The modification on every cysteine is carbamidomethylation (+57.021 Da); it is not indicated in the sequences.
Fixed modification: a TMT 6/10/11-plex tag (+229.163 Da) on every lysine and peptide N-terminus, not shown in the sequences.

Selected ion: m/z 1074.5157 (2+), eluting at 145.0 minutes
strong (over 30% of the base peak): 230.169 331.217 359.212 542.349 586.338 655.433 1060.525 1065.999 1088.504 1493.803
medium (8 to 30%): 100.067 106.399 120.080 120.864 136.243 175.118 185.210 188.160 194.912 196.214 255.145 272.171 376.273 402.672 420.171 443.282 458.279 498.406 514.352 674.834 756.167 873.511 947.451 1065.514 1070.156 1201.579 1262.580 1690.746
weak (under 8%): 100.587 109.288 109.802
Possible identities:
- EVQGNESDLFMSYFPR | 99%
Modifications: only the fixed ones | Molecular formula: C93[13C]4H143N22[15N]O30S | Calculated mass: 2147.0196 Da | Matched intensity: 62% | Bond coverage: 8 of 15 | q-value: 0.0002 | Observed mass: 2147.017 Da
What each peak is:
m/z 120.080: F immonium
m/z 175.118: y1
m/z 230.169: intact tag
m/z 255.145: y2-NH3
m/z 272.171: y2
m/z 331.217: a1
m/z 359.212: b1
m/z 458.279: b2
m/z 586.338: b3
m/z 947.451: y7
m/z 1060.525: y8
m/z 1065.514: precursor-H2O 2+
m/z 1065.999: precursor-NH3 2+
m/z 1088.504: b8
m/z 1201.579: b9
m/z 1262.580: y10
m/z 1690.746: y14

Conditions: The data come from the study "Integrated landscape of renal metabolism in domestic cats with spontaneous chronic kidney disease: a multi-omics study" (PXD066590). Taxonomy: Felis catus. Sample details: material: kidney cortex. For digestion, trypsin was used. The spectra were recorded on Orbitrap Fusion Lumos.